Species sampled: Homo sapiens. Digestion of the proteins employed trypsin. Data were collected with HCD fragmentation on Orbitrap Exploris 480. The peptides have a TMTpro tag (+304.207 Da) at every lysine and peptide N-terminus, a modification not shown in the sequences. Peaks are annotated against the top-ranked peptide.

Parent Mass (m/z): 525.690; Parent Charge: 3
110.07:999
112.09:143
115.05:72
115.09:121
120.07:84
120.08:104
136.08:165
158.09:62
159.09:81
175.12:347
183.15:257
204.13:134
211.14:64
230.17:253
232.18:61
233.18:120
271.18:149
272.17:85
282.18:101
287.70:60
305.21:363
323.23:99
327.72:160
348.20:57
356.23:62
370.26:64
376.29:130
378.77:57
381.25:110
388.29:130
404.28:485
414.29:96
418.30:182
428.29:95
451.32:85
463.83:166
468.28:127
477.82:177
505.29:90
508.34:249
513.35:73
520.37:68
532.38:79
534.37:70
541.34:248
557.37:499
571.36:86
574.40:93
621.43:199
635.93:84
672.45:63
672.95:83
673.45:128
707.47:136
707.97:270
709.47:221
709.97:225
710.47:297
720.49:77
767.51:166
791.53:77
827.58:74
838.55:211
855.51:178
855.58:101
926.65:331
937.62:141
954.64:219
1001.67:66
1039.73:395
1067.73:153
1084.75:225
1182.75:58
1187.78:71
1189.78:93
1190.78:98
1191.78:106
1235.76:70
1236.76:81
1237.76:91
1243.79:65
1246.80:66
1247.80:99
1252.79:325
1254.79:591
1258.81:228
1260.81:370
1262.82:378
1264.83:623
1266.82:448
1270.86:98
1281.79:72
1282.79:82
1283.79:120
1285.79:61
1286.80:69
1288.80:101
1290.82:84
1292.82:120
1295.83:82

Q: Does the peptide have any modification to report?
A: Nope.

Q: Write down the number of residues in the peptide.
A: The peptide has 9 residues.

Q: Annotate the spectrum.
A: 508.34: y2 +KG; 621.43: y3 +I; 720.49: y4 +V; 791.53: y5 +A; 1001.67: y7 +PI; 418.30: b1 +L; 574.40: b2 +R; 287.70: b2++; 855.58: b5 +PIA; 428.29: b5++; 954.64: b6 +V; 477.82: b6++; 1067.73: b7 +I; 534.37: b7++; 557.37: b2-NH3; 327.72: b3-NH3++; 767.51: b4-NH3; 838.55: b5-NH3; 937.62: b6-NH3; 827.58: a5; 926.65: a6; 1039.73: a7; 112.09: immonium R-NH3; 305.21: tag ion

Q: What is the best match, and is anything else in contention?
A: LRPIAVIKG (99%)

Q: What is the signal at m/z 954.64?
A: m/z 954.64 corresponds to b6, i.e. the first 6 residues (LRPIAV), charge 1+.